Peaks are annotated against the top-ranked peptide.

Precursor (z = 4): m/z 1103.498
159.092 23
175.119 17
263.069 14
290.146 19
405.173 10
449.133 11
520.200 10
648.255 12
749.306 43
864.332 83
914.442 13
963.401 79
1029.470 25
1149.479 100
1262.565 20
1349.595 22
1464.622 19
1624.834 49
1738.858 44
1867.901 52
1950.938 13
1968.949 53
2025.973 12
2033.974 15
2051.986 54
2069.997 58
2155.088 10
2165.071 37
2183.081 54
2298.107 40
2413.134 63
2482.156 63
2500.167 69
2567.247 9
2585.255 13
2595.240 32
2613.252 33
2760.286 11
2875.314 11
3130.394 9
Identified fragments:
y1 +R	175.119
y2 +D	290.146
y3 +D	405.173
y4 +D	520.200
y5 +Q	648.255
y6 +T	749.306
y7 +D	864.332
y8 +V	963.401
y9 +W	1149.479
y10 +L	1262.565
y11 +S	1349.595
y12 +D	1464.622
b5	914.442
b6 +D	1029.470
b8 +YK(tmtpro)	1624.834
int. M(ox)D	263.069
int. M(ox)DAD	449.133
W immonium	159.092
Potential peptides:
* (tmtpro)-TETYDDYK(tmtpro)DETTIDDSIM(ox)DADSLWVDTQDDDR | 0.90
Mods: a TMTpro tag on the N-terminus, a TMTpro tag on K8 and oxidation on M18
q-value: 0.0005
Protein: Microtubule-associated protein 2 (Map2, P15146)
Protein positions: 1372-1403
Organism: Rattus norvegicus
Order not shown by the fragments: T1-D5, Y7-K8, D9-A20

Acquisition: The sample was obtained from Rattus norvegicus. The sample: material: hippocampus; time: aged (70 weeks old at start); tmt mix: ethanol gavage and water gavage rats; fraction: 5. Digestion of the proteins employed trypsin. Data were collected on Q Exactive HF.